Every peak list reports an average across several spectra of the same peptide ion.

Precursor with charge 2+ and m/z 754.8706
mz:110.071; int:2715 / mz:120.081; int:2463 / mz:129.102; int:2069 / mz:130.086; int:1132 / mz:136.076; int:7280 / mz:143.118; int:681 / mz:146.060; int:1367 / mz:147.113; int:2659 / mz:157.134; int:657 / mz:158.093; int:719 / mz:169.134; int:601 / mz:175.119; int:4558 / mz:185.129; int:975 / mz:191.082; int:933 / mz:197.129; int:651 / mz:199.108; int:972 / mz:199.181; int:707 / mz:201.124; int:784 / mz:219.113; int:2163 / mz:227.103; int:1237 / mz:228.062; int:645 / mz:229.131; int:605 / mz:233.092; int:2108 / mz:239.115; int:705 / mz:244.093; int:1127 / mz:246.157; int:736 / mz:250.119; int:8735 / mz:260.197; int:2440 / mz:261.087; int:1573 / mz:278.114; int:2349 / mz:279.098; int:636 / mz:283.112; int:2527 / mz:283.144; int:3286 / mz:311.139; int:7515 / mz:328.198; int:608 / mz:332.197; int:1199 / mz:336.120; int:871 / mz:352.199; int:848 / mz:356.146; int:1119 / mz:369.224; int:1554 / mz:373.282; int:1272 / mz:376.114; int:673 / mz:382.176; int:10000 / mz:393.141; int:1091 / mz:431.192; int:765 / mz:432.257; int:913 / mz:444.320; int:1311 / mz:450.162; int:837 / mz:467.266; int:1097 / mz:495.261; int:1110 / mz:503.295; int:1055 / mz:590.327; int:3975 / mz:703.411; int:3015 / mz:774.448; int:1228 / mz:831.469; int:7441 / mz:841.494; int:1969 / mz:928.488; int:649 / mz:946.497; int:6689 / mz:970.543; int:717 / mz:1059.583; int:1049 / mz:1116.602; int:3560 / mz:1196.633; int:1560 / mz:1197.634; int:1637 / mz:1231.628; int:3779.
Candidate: NYDGLDGAISASVAR (confidence 99%)
Modified residues: none | Order not shown by the fragments: N1-Y2, S12-V13
Fragment ions: 175.12 y_1, 246.16 y_2, 432.26 y_4, 503.30 y_5, 590.33 y_6, 703.41 y_7, 774.45 y_8, 831.47 y_9, 946.50 y_10, 1059.58 y_11, 1116.60 y_12, 1231.63 y_13, 278.11 b_2, 393.14 b_3, 450.16 b_4, 158.09 y_1-NH3, 229.13 y_2-NH3, 328.20 y_3-NH3, 928.49 y_10-H2O, 261.09 b_2-NH3, 376.11 b_3-NH3, 250.12 a_2, 157.13 internal AI-CO, 185.13 internal AI, 201.12 internal IS, 244.09 internal DGA, 279.10 internal YD, 336.12 internal YDG, 136.08 immonium Y

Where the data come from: Sample from Escherichia coli. The spectra were recorded with HCD fragmentation.